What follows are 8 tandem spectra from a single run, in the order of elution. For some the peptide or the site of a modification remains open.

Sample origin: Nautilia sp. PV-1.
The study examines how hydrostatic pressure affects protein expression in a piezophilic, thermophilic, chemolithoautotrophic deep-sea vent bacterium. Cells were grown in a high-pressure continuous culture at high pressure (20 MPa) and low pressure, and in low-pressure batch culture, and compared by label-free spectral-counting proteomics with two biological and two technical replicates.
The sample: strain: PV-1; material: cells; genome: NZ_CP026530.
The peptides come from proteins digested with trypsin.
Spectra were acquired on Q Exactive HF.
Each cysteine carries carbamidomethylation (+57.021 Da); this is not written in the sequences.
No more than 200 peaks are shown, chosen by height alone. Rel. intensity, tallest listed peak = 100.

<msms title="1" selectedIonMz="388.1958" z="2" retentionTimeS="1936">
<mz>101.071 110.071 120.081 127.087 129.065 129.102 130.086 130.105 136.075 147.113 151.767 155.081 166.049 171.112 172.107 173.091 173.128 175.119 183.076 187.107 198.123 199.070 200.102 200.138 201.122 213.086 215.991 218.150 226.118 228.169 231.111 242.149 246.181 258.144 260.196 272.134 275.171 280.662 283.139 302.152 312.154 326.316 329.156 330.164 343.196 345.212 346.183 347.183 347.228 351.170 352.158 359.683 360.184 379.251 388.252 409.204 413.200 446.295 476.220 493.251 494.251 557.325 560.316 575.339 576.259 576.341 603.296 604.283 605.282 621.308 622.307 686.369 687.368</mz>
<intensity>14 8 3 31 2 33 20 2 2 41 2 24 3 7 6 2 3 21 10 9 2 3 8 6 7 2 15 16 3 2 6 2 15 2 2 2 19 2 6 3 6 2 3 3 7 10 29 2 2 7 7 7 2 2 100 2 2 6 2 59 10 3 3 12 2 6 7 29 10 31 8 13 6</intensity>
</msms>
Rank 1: GPQFGNR
Conf.: fairly confident
Molecular formula: C33H50N12O10; Cleavages seen: 5 of 6; Source protein: Large ribosomal subunit protein bL28 (rpmB, B9L6I1)
Marked peaks:
101.07 imm Q
120.08 imm F
127.09 a(2)
155.08 b(2)
175.12 y(1)
198.12 internal-PQ-CO
226.12 internal-PQ
272.13 y(2)-NH3
283.14 b(3)
329.16 y(3)-NH3
346.18 y(3)
347.18 y(3) 13C
351.17 y(6)-NH3^2
359.68 y(6)^2
360.18 y(6)^2 13C
476.22 y(4)-NH3
493.25 y(4)
494.25 y(4) 13C
604.28 y(5)-NH3
605.28 y(5)-NH3 13C
621.31 y(5)
622.31 y(5) 13C

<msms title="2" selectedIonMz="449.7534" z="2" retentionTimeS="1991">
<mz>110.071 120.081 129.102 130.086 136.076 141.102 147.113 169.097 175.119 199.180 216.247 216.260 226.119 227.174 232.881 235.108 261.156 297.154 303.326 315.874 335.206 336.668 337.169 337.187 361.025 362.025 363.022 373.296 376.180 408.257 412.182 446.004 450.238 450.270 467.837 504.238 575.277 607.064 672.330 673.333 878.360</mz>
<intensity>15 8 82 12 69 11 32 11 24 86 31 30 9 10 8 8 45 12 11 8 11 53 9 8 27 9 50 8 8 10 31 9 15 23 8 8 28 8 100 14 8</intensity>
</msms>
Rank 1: ILPAQDNK
Conf.: confident
Molecular formula: C39H67N11O13; Cleavages seen: 6 of 7; Source protein: 8-amino-7-oxononanoate synthase (NAMH_0126, B9L7F5)
Marked peaks:
129.10 y(1)-H2O
130.09 y(1)-NH3
141.10 internal-PA-CO
147.11 y(1)
169.10 internal-PA
199.18 a(2)
227.17 b(2)
261.16 y(2)
297.15 internal-PAQ
336.67 y(6)^2
337.17 y(6)^2 13C
376.18 y(3)
412.18 internal-PAQD
504.24 y(4)
575.28 y(5)
672.33 y(6)
673.33 y(6) 13C

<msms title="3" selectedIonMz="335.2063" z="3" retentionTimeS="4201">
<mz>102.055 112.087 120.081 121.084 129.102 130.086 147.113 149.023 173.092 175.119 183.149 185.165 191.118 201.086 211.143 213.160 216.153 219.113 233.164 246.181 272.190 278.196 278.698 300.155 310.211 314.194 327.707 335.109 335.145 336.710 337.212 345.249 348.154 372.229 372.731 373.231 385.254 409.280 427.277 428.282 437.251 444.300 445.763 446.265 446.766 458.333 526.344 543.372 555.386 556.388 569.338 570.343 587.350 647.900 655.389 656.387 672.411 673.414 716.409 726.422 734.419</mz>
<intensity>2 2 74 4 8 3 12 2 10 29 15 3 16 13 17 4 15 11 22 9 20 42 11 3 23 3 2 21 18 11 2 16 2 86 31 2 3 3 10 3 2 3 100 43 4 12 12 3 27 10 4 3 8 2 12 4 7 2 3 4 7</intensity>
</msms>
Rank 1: LFAEVIRR
Conf.: confident
Molecular formula: C46H78N14O11; Cleavages seen: 6 of 7; Source protein: Ribose-phosphate pyrophosphokinase (prs, B9L802)
Marked peaks:
102.06 imm E
112.09 imm R-NH3
120.08 imm F
121.08 imm F 13C
173.09 internal-AE-CO
175.12 y(1)
185.17 internal-VI-CO
191.12 internal-FA-CO
201.09 internal-AE
213.16 internal-VI
219.11 internal-FA
233.16 a(2)
272.19 y(4)^2
300.16 internal-AEV
314.19 y(2)-NH3
327.71 y(5)-H2O^2
348.15 internal-FAE
372.23 y(6)^2
372.73 y(6)^2 13C
373.23 y(6)^2 13C2
427.28 y(3)-NH3
428.28 y(3)-NH3 13C
437.25 y(7)-NH3^2
444.30 y(3)
445.76 y(7)^2
446.27 y(7)^2 13C
446.77 y(7)^2 13C2
526.34 y(4)-NH3
543.37 y(4)
672.41 y(5)
673.41 y(5) 13C
726.42 y(6)-NH3

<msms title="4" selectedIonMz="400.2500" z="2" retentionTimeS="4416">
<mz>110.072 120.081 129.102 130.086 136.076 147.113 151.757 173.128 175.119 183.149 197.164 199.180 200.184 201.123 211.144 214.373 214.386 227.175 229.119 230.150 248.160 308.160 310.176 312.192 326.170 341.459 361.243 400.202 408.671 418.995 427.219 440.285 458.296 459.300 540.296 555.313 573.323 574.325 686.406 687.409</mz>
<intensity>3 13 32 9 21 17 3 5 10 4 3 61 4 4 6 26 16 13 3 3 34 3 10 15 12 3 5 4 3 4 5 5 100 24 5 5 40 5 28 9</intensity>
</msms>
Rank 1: LIDPLTK
Conf.: fairly confident
Competing matches: IIDPLTK (doubtful)
Mass alone cannot separate the I and L versions.
Molecular formula: C37H66N8O11; Cleavages seen: 6 of 6
Marked peaks (first sequence):
129.10 y(1)-H2O
130.09 y(1)-NH3
147.11 y(1)
183.15 internal-PL-CO
199.18 a(2)
200.18 a(2) 13C
201.12 internal-ID-CO
211.14 internal-PL
227.18 b(2)
229.12 internal-ID
230.15 y(2)-H2O
248.16 y(2)
312.19 internal-PLT
326.17 internal-IDP
361.24 y(3)
427.22 internal-DPLT
440.29 y(4)-H2O
458.30 y(4)
459.30 y(4) 13C
555.31 y(5)-H2O
573.32 y(5)
574.33 y(5) 13C
686.41 y(6)
687.41 y(6) 13C

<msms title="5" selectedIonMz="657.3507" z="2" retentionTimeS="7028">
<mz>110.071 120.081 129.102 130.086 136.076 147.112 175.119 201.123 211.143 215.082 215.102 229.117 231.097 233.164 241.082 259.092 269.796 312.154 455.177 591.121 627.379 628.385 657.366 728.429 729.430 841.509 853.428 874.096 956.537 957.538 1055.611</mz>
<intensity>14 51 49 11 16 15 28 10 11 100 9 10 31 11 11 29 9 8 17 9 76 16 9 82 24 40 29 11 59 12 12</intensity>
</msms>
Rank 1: EEVDITPLIER
Conf.: confident
Molecular formula: C57H96N14O21; Cleavages seen: 6 of 10; Source protein: Valine--tRNA ligase (valS, B9L9C7)
Marked peaks:
175.12 y(1)
201.12 internal-EV-CO
211.14 internal-PL
215.10 internal-VD
229.12 internal-EV
231.10 a(2)
241.08 b(2)-H2O
259.09 b(2)
455.18 b(4)-H2O
627.38 y(5)
628.39 y(5) 13C
728.43 y(6)
729.43 y(6) 13C
841.51 y(7)
956.54 y(8)
957.54 y(8) 13C
1055.61 y(9)

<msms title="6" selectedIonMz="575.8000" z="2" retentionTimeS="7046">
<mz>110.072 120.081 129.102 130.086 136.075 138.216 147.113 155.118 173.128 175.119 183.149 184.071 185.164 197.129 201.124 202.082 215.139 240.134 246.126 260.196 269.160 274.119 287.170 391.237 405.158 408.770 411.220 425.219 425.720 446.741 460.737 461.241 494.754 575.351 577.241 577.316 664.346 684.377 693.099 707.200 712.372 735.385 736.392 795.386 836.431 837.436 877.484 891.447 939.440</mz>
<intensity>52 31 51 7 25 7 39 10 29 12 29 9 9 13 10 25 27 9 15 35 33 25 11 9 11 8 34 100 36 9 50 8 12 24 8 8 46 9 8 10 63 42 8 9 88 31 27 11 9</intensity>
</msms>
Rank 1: GGSLTASWMLK
Conf.: confident
Molecular formula: C51H83N13O15S; Cleavages seen: 7 of 10; Source protein: Phosphomethylpyrimidine synthase (thiC, B9L811)
Marked peaks:
129.10 y(1)-H2O
130.09 y(1)-NH3
147.11 y(1)
184.07 b(3)-H2O
202.08 b(3)
260.20 y(2)
391.24 y(3)
405.16 internal-SWM
664.35 y(5)
735.39 y(6)
736.39 y(6) 13C
836.43 y(7)
837.44 y(7) 13C

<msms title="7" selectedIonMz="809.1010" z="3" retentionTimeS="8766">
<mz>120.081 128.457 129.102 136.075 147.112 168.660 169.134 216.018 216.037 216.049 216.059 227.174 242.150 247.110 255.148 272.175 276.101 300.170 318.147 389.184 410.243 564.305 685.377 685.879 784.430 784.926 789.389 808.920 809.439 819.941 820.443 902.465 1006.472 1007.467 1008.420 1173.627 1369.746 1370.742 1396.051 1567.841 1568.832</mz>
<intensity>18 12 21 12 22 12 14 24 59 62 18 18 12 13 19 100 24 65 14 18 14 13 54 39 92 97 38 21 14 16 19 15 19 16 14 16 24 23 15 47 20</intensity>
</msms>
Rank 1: WLLGAM[+15.9949]VAPTPVSAILHSATM[+15.9949]VK
Conf.: fairly confident
Molecular formula: C110H181N27O30S2; Cleavages seen: 8 of 22; Source protein: Hydrogenase, EchA subunit (NAMH_0630, B9L8T8)
Marked peaks:
129.10 y(1)-H2O
147.11 y(1)
227.17 internal-LL
242.15 internal-LGA
247.11 internal-M[+15.9949]V
272.18 a(2)
276.10 internal-GAM[+15.9949]
300.17 b(2)
318.15 internal-AM[+15.9949]V
389.18 internal-LGAM[+15.9949]
685.38 y(13)^2
685.88 y(13)^2 13C
784.43 y(15)^2
784.93 y(15)^2 13C
789.39 y(7)
819.94 y(16)^2
820.44 y(16)^2 13C
902.47 y(8)
1173.63 y(11)
1369.75 y(13)
1370.74 y(13) 13C
1567.84 y(15)
1568.83 y(15) 13C

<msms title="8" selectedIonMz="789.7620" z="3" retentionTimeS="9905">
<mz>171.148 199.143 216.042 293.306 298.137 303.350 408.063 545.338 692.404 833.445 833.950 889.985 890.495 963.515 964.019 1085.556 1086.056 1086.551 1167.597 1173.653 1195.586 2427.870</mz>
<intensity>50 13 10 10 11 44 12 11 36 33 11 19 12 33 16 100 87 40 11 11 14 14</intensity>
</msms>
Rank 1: unassigned